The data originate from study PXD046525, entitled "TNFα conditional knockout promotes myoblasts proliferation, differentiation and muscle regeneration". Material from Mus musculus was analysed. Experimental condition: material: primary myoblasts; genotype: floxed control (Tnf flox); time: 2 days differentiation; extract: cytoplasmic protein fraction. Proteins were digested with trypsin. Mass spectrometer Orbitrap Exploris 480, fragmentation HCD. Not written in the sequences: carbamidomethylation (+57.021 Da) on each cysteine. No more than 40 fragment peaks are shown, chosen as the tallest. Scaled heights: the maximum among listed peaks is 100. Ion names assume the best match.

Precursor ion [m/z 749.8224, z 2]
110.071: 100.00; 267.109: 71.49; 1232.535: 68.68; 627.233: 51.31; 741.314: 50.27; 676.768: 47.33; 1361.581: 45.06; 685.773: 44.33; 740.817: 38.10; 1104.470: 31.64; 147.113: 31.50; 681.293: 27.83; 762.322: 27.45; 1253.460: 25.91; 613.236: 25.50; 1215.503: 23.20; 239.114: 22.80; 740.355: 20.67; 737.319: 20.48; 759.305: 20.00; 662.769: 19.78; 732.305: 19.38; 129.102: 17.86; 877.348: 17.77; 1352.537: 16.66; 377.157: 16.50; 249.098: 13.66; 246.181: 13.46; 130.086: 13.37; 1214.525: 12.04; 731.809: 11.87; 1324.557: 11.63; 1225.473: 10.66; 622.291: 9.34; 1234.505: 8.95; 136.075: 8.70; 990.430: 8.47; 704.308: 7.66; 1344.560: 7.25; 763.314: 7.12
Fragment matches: {"y1": 147.113, "y2": 246.181, "y8": 877.348, "y9": 990.430, "y10": 1104.470, "y11": 1232.535, "y12": 1361.581, "y12^2": 681.293, "b2": 267.109, "b5": 622.291, "b6": 759.305, "b11": 1253.460, "b11^2": 627.233, "b12": 1352.537, "b12^2": 676.768, "y1-H2O": 129.102, "y1-NH3": 130.086, "y11-H2O": 1214.525, "y11-NH3": 1215.503, "y12-NH3": 1344.560, "b2-H2O": 249.098, "b3-H2O": 377.157, "a2": 239.114, "a11": 1225.473, "precursor-H2O^2": 740.817, "precursor-NH3^2": 741.314, "H immonium": 110.071, "Y immonium": 136.075}
Leading candidate: HEQNIDCGGGYVK and a sodium ion in place of a proton (+21.982 Da), position not fixed by the fragments
Conf.: 90%
From protein: Calreticulin (Calr, P14211)
Position in protein: 99-111